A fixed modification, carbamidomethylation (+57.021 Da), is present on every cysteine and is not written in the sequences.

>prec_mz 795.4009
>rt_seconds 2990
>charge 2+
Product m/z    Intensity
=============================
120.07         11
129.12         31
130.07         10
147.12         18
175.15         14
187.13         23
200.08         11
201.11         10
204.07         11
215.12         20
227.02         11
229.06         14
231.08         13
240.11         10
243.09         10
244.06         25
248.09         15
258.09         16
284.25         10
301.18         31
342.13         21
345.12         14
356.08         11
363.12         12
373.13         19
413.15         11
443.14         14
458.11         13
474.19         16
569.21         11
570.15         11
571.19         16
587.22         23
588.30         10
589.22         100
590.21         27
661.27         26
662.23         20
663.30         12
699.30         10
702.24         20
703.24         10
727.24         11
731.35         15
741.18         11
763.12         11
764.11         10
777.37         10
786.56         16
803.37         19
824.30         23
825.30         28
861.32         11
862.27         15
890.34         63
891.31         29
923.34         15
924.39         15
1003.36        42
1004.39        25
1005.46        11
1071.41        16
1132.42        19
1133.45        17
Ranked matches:
- LTDQEISTLPEDTK (99%)
Mods: none
Calculated monoisotopic mass: 1588.7832 Da
Precursor error: +2.5 ppm
Share of listed intensity explained: 53%
Backbone bonds with an ion: 10 of 13
Protein's organism: Exaiptasia diaphana
Precursor neutral mass: 1588.787 Da
Residues whose order the peaks leave open: L1-T2, D3-Q4, P10-E11
Interpreted peaks: {"y_1": 147.12, "y_2": 248.09, "y_3": 363.12, "y_5": 589.22, "y_6": 702.24, "y_7": 803.37, "y_8": 890.34, "y_9": 1003.36, "y_10": 1132.42, "b_2": 215.12, "b_4": 458.11, "b_5": 587.22, "y_1-18": 129.12, "y_2-17": 231.08, "y_3-18": 345.12, "y_4-18": 474.19, "y_5-18": 571.19, "b_5-18": 569.21, "a_2": 187.13, "precursor-18^2": 786.56, "b_5+i": 588.30, "y_5+i": 590.21, "y_6+i": 703.24, "y_8+i": 891.31, "y_9+i": 1004.39, "y_10+i": 1133.45}

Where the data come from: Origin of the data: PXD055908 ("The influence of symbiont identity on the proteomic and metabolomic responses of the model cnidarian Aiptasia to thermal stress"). The sample is from Exaiptasia diaphana. Sample details: material: host tissue fraction (symbionts removed). Proteins were proteolysed with trypsin. Note that the data were acquired on Orbitrap Fusion Lumos with HCD fragmentation. Low-resolution MS/MS; allow 0.5 m/z on fragment masses.